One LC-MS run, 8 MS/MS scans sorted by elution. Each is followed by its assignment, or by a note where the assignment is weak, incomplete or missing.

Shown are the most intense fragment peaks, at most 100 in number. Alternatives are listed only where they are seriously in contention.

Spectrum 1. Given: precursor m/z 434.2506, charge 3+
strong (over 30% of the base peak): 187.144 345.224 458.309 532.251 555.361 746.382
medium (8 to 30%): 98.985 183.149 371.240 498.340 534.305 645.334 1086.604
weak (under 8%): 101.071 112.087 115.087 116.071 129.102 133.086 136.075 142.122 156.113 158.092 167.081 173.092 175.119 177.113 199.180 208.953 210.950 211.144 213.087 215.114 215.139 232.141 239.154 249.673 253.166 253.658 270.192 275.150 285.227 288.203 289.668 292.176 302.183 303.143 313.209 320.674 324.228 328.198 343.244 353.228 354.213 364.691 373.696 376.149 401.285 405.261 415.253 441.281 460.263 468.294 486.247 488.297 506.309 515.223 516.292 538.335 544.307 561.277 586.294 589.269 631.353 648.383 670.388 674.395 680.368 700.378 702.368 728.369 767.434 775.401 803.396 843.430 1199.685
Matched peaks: -
Interpretation: no reliable match

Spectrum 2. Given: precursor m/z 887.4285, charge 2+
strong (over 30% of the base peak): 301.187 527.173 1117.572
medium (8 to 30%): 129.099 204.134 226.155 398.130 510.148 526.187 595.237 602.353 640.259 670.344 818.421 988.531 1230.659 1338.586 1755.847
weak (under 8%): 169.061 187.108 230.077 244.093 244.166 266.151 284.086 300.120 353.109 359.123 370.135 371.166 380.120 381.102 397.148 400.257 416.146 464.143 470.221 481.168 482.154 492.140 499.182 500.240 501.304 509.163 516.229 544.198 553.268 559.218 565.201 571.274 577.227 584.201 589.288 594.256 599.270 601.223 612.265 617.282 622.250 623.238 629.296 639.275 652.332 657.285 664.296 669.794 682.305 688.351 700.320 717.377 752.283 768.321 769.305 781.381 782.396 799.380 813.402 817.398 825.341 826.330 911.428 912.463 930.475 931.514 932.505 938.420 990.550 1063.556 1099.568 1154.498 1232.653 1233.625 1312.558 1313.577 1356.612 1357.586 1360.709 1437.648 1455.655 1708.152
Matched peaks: -
Interpretation: unknown

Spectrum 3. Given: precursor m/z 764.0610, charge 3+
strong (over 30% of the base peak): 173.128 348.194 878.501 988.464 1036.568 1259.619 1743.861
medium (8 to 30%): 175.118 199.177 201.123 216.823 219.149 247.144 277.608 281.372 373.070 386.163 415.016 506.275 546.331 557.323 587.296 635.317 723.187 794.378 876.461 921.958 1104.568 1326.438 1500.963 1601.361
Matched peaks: y10 1259.619 | y13 2+ 794.378 | y15 1743.861 | y16 2+ 921.958 | b2 201.123 | b3 348.194 | b5 546.331 | a2 173.128
Interpretation: SIFVVGVDNVSSQQM[+15.9949]HEIRK at M+1
Confidence in the match: fairly confident, 90%
Theoretical neutral mass: 2288.1583 Da | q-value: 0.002 | From protein: 60S acidic ribosomal protein P0 (RPP0, A0A1D8PQS0)

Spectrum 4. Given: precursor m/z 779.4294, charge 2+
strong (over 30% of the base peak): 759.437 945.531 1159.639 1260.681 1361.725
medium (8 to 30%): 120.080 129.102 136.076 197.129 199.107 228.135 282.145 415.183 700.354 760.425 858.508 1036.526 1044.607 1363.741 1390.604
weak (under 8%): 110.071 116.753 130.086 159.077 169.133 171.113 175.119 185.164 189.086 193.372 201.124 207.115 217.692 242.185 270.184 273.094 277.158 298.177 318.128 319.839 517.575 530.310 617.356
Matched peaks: y1 175.119 | y6 759.437 | y7 858.508 | y8 945.531 | y9 1044.607 | y10 1159.639 | y11 1260.681 | y12 1361.725 | b2 197.129 | b3 298.177 | b7 700.354 | a2 169.133 | a3 270.184 | internal PT-CO 171.113 | internal PT 199.107 | internal TV 201.124 | internal TTD 318.128 | internal PTTD 415.183
Interpretation: VPTTDVSVVD[+57.0215]LTVR
Confidence in the match: leaning, 70%

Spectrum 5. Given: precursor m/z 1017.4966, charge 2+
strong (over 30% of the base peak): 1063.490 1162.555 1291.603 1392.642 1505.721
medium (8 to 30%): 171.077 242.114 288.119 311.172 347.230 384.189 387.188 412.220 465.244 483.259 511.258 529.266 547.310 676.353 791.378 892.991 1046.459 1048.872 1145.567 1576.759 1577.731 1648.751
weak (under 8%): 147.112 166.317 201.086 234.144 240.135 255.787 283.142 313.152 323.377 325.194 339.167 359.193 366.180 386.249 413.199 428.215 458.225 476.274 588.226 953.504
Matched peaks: y1 147.112 | y2 234.144 | y3 347.230 | y4 476.274 | y5 547.310 | y6 676.353 | y7 791.378 | y10 1063.490 | y11 1162.555 | y12 1291.603 | y13 1392.642 | y14 1505.721 | y15 1576.759 | b3 288.119 | b4 387.188 | b5 458.225 | b6 529.266 | y10-NH3 1046.459 | b6-H2O 511.258 | b10-H2O 953.504 | a4 359.193 | internal EA 201.086
Interpretation: TS[+27.9949]AVAALTEVNSADEAELSK
Confidence in the match: doubtful, 35%
Runners-up: T[+27.9949]SAVAALTEVNSADEAELSK (doubtful, 20%); [+27.9949]-TSAVAALTEVNSADEAELSK (doubtful, 10%)
Positional isomers that this scan does not fully resolve.

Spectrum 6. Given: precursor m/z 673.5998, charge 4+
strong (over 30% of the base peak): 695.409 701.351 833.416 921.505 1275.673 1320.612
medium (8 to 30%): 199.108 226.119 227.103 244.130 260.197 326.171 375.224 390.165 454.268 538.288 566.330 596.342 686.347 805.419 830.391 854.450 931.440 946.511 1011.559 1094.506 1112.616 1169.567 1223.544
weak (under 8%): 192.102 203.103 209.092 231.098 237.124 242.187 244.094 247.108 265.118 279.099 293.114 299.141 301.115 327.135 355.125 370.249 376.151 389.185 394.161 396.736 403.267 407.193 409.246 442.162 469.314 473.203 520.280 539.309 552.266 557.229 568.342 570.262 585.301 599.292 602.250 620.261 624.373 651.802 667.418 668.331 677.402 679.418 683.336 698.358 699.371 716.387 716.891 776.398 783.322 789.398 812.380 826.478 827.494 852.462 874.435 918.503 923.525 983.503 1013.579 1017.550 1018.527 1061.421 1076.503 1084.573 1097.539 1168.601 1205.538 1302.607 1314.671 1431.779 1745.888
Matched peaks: y4 403.267 | y5 566.330 | y6 679.418 | y7 826.478 | y9 1011.559 | y10 1112.616 | y11 1275.673 | y13 1431.779 | y13 2+ 716.387 | y16 1745.888 | b4 585.301 | b5 686.347 | b6 833.416 | b7 946.511 | b5-H2O 668.331 | a6 805.419 | a7 918.503 | y13 2+ iso1 716.891
Interpretation: [+57.0215]-LREETFIANEGVYTGQFIYAGKK
Confidence in the match: doubtful, 35%
Runners-up: LRE[+57.0215]ETFIANEGVYTGQFIYAGKK (doubtful, 20%); LREE[+57.0215]TFIANEGVYTGQFIYAGKK (doubtful, 20%)
Positional isomers that this scan does not fully resolve.

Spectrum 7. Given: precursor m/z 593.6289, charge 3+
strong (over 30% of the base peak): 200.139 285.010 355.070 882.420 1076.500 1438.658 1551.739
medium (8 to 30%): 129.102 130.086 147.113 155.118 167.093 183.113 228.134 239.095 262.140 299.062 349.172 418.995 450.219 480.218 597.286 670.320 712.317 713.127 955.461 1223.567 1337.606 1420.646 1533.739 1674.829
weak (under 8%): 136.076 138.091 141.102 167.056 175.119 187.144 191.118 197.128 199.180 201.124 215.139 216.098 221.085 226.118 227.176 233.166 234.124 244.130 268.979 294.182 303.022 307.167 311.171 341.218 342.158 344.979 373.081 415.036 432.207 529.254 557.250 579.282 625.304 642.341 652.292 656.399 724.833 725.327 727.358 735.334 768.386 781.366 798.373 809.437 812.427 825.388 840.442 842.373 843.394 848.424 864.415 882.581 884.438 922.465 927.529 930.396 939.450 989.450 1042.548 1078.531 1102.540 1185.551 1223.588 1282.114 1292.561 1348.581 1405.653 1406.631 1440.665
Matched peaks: -
Interpretation: no reliable match

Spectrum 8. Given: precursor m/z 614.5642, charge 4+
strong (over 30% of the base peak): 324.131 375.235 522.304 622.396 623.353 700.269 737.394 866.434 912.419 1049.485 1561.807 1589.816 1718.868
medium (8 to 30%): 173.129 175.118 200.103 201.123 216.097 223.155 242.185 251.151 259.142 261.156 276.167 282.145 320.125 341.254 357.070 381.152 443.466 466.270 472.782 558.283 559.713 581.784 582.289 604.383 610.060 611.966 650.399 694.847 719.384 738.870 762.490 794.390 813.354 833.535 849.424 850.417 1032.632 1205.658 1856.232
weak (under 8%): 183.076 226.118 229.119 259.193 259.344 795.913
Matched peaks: y1 175.118 | y2 276.167 | y3 375.235 | y4 522.304 | y5 623.353 | y6 737.394 | y7 866.434 | b2 324.131 | b3 381.152 | b6 700.269 | b7 813.354 | b8 912.419 | b9 1049.485 | b10 2+ 581.784 | b13 2+ 738.870 | b14 1589.816 | b15 1718.868 | y2-NH3 259.142 | y6-H2O 719.384 | a14 1561.807 | precursor-H2O 4+ 610.060 | internal VT-CO 173.129 | internal VT 201.123 | internal NT 216.097 | internal HI-CO 223.155 | internal DL 229.119 | internal IK 242.185 | internal HI 251.151 | internal GFD 320.125
Interpretation: H[+57.0215]EGGFDLVHIKDALENTFVTR
Confidence in the match: doubtful, 35%
Runners-up: HE[+57.0215]GGFDLVHIKDALENTFVTR (doubtful, 20%); [+57.0215]-HEGGFDLVHIKDALENTFVTR (doubtful, 10%); HEGGFD[+57.0215]LVHIKDALENTFVTR (doubtful, 5%)
Positional isomers that this scan does not fully resolve.

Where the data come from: Organism of origin: Candida albicans. The study develops mass spectrometry and bioinformatics pipelines to detect low-level amino acid misincorporation across the Candida albicans proteome. It compares a wild-type strain with an engineered strain that misincorporates leucine at high levels at CUG codons. Each lysate was split into 8 gel fractions, and the fractions were reinjected using exclusion lists. Proteins were subjected to digestion with trypsin. Which instrument? Q Exactive.